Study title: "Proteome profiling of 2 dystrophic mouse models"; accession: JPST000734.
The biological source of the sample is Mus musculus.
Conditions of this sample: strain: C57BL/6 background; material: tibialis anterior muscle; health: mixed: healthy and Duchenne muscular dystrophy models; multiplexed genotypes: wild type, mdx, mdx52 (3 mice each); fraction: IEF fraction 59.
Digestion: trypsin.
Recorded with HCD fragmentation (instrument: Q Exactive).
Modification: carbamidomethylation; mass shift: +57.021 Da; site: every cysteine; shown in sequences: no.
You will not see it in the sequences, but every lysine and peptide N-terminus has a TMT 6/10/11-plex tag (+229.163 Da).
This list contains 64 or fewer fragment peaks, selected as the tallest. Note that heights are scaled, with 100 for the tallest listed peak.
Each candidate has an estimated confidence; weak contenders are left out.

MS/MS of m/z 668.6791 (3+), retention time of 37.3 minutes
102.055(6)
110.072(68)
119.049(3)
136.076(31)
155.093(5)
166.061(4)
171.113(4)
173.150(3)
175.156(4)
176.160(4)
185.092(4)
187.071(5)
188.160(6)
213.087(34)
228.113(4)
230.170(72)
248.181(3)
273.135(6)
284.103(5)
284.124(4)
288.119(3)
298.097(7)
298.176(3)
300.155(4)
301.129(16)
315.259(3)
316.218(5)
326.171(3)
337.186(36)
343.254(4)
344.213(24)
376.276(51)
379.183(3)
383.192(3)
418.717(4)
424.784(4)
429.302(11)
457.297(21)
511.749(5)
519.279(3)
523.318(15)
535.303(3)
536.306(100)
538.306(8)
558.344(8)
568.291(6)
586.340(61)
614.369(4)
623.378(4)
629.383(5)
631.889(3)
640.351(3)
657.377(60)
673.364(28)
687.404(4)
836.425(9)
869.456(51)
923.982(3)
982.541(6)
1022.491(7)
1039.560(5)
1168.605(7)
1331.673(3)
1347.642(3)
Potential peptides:
1. NLEAPDIGEYHCK 0.99
Chemical formula: C82[13C]8H140N20[15N]2O27S; Precursor error: -1.7 ppm; Share of listed intensity explained: 88%; Cleavages seen: 11 of 12; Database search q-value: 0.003; Organism: Mus musculus; Observed mass: 2003.015 Da
Marked peaks:
- 102.055: immonium E
- 110.072: immonium H
- 136.076: immonium Y
- 171.113: int(IG)
- 185.092: int(PD-CO)
- 187.071: int(GE)
- 213.087: int(PD)
- 230.170: tag ion
- 273.135: int(YH-CO)
- 284.124: int(APD)
- 298.097: int(HC)
- 300.155: int(IGE)
- 301.129: int(YH)
- 316.218: a1
- 326.171: int(PDI)
- 337.186: y3(2+)
- 344.213: b1
- 376.276: y1
- 383.192: int(PDIG)
- 418.717: y4(2+)
- 429.302: a2
- 457.297: b2
- 511.749: y6(2+)
- 519.279: y2-NH3
- 536.306: y2
- 558.344: a3
- 568.291: y7(2+)
- 586.340: b3
- 629.383: a4
- 640.351: b4-NH3
- 657.377: b4
- 673.364: y3
- 836.425: y4
- 869.456: b6
- 982.541: b7
- 1022.491: y6
- 1039.560: b8
- 1168.605: b9
- 1331.673: b10